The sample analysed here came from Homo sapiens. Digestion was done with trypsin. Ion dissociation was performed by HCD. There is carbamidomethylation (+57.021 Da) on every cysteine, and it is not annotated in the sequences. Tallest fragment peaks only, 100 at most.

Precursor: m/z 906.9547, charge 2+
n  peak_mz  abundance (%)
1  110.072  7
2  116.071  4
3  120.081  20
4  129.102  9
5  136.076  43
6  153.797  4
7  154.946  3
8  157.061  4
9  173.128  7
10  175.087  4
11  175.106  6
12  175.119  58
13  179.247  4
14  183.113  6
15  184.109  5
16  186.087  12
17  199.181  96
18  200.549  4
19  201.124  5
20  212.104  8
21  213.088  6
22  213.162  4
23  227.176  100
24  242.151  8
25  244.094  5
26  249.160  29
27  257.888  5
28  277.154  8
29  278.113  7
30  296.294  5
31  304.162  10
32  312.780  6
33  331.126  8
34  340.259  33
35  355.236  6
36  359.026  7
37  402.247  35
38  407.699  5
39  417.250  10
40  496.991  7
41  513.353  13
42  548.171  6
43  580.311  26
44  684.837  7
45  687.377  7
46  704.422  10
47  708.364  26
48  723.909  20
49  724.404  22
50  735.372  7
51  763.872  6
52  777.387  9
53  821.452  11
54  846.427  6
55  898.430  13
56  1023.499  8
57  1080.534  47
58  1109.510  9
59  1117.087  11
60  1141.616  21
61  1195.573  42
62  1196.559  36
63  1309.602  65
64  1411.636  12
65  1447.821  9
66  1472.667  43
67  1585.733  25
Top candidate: LILYNDGDSLQYIER via the M+1 peak (0.90)
Chemical formula: C81H126N20O27
Cleavages seen: 12 of 14
Source protein: Serine/threonine-protein kinase PLK1 (PLK1, P53350)
Protein positions: 442-456
Observed mass: 1811.895 Da (M+1 peak)
Peak identities: {"175.119": "y1+", "304.162": "y2+", "417.250": "y3+", "580.311": "y4+", "708.364": "y5+", "821.452": "y6+", "1023.499": "y8+", "1080.534": "y9+", "1195.573": "y10+", "1309.602": "y11+", "1472.667": "y12+", "1585.733": "y13+", "227.176": "b2+", "340.259": "b3+", "199.181": "a2+", "173.128": "internal SL-CO", "183.113": "internal SL-H2O", "201.124": "internal SL", "242.151": "internal LQ", "249.160": "internal LY-CO", "277.154": "internal LY", "278.113": "internal YN", "136.076": "Imm-Y"}